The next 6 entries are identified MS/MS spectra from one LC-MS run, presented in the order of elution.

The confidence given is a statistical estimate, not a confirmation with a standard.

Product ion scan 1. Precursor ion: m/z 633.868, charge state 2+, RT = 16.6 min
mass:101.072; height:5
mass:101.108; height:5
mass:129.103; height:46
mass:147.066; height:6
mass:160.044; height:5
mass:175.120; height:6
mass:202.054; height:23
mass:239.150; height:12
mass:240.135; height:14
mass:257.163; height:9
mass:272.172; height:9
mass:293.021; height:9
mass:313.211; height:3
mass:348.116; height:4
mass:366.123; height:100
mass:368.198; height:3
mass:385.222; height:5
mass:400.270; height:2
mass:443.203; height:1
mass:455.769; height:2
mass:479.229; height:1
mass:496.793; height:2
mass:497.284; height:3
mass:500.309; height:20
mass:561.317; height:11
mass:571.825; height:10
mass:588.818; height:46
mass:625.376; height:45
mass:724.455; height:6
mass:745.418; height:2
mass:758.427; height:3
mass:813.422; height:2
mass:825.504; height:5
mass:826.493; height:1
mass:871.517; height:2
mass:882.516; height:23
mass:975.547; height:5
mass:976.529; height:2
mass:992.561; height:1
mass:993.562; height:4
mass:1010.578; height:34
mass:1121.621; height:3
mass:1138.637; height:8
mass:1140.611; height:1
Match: KQQGTVPQKPR (0.99)
Elemental formula: C54H95N19O16; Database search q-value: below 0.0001
Assignments:
y_5: 625.376
y_9: 1010.578
y_8: 882.516
b_2-17: 240.135
b_2-18: 239.150
y_10-17^2: 561.317
y_2: 272.172
b_2: 257.163
y_10: 1138.637
y_1: 175.120
y_6: 724.455
imm. Q: 101.072
y_7: 825.504
b_3: 385.222
a_1: 101.108
y_9-17: 993.562
y_10-17: 1121.621
b_3-17: 368.198
y_9-17^2: 497.284
y_3: 400.270
y_9-18^2: 496.793
y_9-18: 992.561

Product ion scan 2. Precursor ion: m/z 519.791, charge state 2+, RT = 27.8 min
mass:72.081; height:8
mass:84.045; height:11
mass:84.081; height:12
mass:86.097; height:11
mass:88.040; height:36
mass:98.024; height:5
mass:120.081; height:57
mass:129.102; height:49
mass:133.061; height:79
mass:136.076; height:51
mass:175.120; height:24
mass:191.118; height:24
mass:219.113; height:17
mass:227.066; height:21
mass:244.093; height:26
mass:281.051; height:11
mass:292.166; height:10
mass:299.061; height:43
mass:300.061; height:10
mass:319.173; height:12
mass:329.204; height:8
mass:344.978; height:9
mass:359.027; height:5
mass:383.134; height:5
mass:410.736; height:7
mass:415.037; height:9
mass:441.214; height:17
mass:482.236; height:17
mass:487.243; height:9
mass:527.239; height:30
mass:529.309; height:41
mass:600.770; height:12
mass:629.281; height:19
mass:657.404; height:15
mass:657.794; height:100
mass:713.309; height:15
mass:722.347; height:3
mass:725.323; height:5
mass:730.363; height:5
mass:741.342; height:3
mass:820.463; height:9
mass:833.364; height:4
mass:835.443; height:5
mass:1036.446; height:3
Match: AFYKGTVPR (0.98)
Elemental formula: C49H75N13O12; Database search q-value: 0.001
Assignments:
imm. F: 120.081
imm. Y: 136.076
y_5: 529.309
a_2: 191.118
y_1: 175.120
b_2: 219.113
y_6: 657.404
imm. K-17: 84.081
y_7: 820.463
imm. V: 72.081
y_6^2: 329.204
y_7^2: 410.736

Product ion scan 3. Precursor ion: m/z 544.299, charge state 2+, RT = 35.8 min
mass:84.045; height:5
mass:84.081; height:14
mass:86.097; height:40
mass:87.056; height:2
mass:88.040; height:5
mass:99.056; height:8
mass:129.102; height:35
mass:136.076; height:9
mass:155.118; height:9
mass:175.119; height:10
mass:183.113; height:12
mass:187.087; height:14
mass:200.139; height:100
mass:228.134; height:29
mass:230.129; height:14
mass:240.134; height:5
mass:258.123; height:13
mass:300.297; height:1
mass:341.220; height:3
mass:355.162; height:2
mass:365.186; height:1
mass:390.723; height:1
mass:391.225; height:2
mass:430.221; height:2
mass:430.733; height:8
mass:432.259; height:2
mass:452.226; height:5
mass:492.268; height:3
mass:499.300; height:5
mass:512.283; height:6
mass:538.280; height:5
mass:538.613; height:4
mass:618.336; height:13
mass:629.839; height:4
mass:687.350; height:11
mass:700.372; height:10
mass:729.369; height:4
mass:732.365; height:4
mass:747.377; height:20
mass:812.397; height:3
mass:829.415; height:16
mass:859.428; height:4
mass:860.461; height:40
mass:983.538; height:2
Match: NIIEWREK (0.98)
Elemental formula: C49H78N14O14; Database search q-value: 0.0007
Assignments:
a_2: 200.139
y_6: 860.461
imm. L/I: 86.097
y_1-18: 129.102
b_2: 228.134
y_5: 747.377
imm. K-17: 84.081
y_4: 618.336
y_6^2: 430.733
imm. E-18: 84.045
y_5-18: 729.369
b_3: 341.220
y_3: 432.259
a_1: 87.056
y_5-18^2: 365.186

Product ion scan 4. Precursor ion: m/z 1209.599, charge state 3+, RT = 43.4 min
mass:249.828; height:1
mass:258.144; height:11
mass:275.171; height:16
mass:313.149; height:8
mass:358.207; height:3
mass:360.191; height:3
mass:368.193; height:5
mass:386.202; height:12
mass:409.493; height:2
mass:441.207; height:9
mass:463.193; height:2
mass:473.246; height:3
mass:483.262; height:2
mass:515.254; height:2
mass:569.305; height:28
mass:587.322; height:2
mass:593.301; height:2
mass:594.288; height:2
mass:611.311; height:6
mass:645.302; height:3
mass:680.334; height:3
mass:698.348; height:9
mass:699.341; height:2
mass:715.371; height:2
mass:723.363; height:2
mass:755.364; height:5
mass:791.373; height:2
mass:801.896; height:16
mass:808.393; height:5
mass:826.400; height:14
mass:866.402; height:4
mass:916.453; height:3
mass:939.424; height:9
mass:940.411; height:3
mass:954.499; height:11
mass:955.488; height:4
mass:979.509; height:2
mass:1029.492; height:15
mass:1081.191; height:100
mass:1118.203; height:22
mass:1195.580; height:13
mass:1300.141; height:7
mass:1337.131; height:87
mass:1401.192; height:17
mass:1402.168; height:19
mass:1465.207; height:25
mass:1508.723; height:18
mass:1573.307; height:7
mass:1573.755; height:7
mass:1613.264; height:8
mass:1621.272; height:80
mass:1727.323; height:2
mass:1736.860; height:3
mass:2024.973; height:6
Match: GSLQPQSGAKPTQASATWVEGTASTRPPSSSTGPGSR (0.90)
Elemental formula: C151H244N48O56; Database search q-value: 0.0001
Assignments:
y_27^2: 1337.131
y_33^2: 1621.272
internal PQSGAK: 569.305
y_30^2: 1465.207
y_31^2: 1508.723
y_28^2: 1401.192
y_17^2: 801.896
y_11: 1029.492
b_9: 826.400
b_4: 386.202
b_10: 954.499
b_3: 258.144
b_7: 698.348
internal QPQS: 441.207
internal PQS: 313.149
b_6: 611.311
b_20: 2024.973
b_9-18: 808.393
b_8: 755.364
b_4-18: 368.193
y_18^2: 866.402
b_7-18: 680.334
a_4: 358.207
y_5: 473.246
y_11^2: 515.254
y_12^2: 593.301
b_6-17: 594.288
b_5: 483.262

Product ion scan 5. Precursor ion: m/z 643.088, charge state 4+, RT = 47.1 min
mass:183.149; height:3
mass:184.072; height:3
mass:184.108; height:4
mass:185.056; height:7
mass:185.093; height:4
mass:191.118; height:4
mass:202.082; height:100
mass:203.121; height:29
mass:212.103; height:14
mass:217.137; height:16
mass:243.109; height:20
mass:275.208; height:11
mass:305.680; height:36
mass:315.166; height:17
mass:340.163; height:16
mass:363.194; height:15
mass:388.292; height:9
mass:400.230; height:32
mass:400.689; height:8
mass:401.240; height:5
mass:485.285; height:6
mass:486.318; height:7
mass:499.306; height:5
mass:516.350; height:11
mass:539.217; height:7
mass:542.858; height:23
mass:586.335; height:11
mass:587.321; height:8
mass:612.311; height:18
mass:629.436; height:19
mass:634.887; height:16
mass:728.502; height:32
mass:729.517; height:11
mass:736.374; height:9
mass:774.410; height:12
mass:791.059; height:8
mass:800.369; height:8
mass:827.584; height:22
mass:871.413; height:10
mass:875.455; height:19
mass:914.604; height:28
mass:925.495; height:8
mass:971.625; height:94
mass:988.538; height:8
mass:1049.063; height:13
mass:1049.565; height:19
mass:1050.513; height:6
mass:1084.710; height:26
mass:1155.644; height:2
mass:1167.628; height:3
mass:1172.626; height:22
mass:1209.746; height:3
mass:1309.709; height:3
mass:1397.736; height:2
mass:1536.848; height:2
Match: VMNQPLNHVNLHPSITSTSVPQR (0.90)
Elemental formula: C110H181N35O34S; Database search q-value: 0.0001
Assignments:
y_3: 400.230
a_2: 203.121
y_11: 1172.626
y_19^2 isotope: 1049.565
y_8: 875.455
y_19^2: 1049.063
y_7: 774.410
y_5: 586.335
y_9: 988.538
y_4: 499.306
y_12: 1309.709
b_12: 1397.736
Another precursor seems to contribute: SNLGSVVLQLKK (2+), giving b_2 202.082, y_2 275.208, b_3 315.166, y_3 388.292, y_4 516.350, y_5 629.436, y_6 728.502, y_8 914.604, y_9 971.625, y_10 1084.710

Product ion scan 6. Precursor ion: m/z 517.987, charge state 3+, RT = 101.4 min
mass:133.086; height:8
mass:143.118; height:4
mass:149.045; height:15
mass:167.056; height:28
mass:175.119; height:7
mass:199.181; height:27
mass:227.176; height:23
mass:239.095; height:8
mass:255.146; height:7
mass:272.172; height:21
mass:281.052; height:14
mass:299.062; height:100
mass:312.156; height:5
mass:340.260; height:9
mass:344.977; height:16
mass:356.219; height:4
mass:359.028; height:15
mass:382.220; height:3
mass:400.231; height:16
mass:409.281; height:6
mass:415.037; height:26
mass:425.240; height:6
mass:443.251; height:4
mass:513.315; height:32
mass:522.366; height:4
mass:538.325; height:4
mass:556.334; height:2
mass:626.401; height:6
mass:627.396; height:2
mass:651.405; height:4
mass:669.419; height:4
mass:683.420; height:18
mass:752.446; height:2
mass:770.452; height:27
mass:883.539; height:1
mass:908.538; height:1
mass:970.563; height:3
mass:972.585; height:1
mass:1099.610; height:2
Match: LLLLESISGLLQPR (0.99)
Elemental formula: C71H126N18O20; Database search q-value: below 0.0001
Assignments:
y_4: 513.315
a_2: 199.181
y_7: 770.452
b_2: 227.176
y_2: 272.172
y_6: 683.420
y_3: 400.231
b_3: 340.260
y_1: 175.119
y_2-17: 255.146
y_5: 626.401
internal LLES: 443.251
b_6-18: 651.405
internal LLE: 356.219
b_6: 669.419
y_9: 970.563
y_3-18: 382.220
y_10: 1099.610
y_7-18: 752.446
y_8: 883.539
b_9-18: 908.538

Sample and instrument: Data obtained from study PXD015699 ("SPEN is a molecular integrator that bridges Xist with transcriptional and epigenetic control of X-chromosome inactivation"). Sample origin: Mus musculus. Protease: trypsin. Spectra were acquired by HCD fragmentation; the instrument was Q Exactive HF-X.